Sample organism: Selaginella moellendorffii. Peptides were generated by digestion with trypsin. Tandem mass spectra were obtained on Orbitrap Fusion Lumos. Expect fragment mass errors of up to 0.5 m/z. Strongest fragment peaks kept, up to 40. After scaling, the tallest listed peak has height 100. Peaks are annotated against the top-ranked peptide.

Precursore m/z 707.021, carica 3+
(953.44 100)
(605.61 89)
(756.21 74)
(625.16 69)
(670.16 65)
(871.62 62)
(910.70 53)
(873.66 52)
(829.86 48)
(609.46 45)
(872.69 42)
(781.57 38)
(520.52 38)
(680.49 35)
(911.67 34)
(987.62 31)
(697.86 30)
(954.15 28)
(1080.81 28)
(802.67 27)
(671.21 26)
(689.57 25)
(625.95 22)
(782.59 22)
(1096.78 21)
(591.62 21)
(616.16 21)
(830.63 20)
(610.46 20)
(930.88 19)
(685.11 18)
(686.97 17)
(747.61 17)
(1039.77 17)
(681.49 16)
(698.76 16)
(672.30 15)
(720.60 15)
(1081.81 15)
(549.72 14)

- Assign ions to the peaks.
  609.46 = y5, 680.49 = y6, 781.57 = y7, 910.70 = y8, 1080.81 = y10, 625.16 = y12^2, 871.62 = b8, 1039.77 = b10, 520.52 = b10^2, 1096.78 = b11, 605.61 = b12^2, 670.16 = b13^2, 720.60 = b14^2, 756.21 = b15^2, 829.86 = b16^2, 930.88 = b18^2, 616.16 = y12-18^2, 610.46 = y5 isotope, 681.49 = y6 isotope, 782.59 = y7 isotope, 872.69 = b8 isotope, 911.67 = y8 isotope, 1081.81 = y10 isotope

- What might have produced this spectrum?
  AFHPSAPYPAGIETAFSDLK
Estimated probability: 99%
Lower-ranked matches: none

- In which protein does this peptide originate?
  C2 domain-containing protein (SELMODRAFT_438513, D8QWG2), residues 224 to 243; it is shared, with other genes numbering 1.